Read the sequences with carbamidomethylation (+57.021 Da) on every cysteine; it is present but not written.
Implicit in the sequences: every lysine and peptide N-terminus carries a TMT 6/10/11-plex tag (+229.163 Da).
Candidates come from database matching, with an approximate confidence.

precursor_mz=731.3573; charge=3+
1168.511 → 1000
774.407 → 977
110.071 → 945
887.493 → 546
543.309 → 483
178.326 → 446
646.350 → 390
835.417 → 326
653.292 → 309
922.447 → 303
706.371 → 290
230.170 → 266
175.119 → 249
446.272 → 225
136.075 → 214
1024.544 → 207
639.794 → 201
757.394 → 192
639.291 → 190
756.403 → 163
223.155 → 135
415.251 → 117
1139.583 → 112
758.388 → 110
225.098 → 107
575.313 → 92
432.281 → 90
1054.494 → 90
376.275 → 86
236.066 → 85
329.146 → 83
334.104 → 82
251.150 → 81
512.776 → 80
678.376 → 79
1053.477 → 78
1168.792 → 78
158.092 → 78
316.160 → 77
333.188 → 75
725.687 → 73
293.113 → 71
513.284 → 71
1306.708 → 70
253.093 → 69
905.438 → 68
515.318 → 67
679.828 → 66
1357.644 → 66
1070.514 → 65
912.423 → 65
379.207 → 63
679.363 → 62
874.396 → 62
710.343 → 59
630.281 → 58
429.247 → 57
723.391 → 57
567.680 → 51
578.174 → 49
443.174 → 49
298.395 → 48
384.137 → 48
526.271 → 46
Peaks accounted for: 175.119 is y1+ +R; 333.188 is y3+ +SA; 446.272 is y4+ +L; 575.313 is y5+ +E; 646.350 is y6+ +A; 774.407 is y7+ +Q; 887.493 is y8+ +I; 1024.544 is y9+ +H; 512.776 is y9++; 1139.583 is y10+ +D; 1357.644 is y12+ +SM; 415.251 is b2+ +GQ; 543.309 is b3+ +Q; 706.371 is b4+ +Y; 835.417 is b5+ +E; 922.447 is b6+ +S; 1053.477 is b7+ +M; 1168.511 is b8+ +D; 653.292 is b9++ +H; 158.092 is y1-NH3+; 316.160 is y3-NH3+; 429.247 is y4-NH3+; 756.403 is y7-H2O+; 757.394 is y7-NH3+; 515.318 is a3+; 678.376 is a4+; 725.687 is p-NH3+++; 223.155 is HI-CO internal; 225.098 is DH-CO internal; 251.150 is HI internal; 253.093 is DH internal; 293.113 is YE internal; 329.146 is QAE internal; 334.104 is SMD internal; 379.207 is HIQ internal; 110.071 is imm H; 136.075 is imm Y; 230.170 is cleaved tag
Top hit: GQQYESMDHIQAELSAR, probability 0.99
Modified residues: only the fixed ones; Calculated monoisotopic mass: 2191.0531 Da; Explained intensity: 79%; Cleavages seen: 14 of 16; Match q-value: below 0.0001; Organism: Homo sapiens; Neutral mass: 2191.050 Da

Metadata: Organism(s): Homo sapiens. Sample conditions: material: cultured cells. Digest: trypsin. Tandem mass spectra were obtained on Orbitrap Fusion Lumos by means of HCD fragmentation.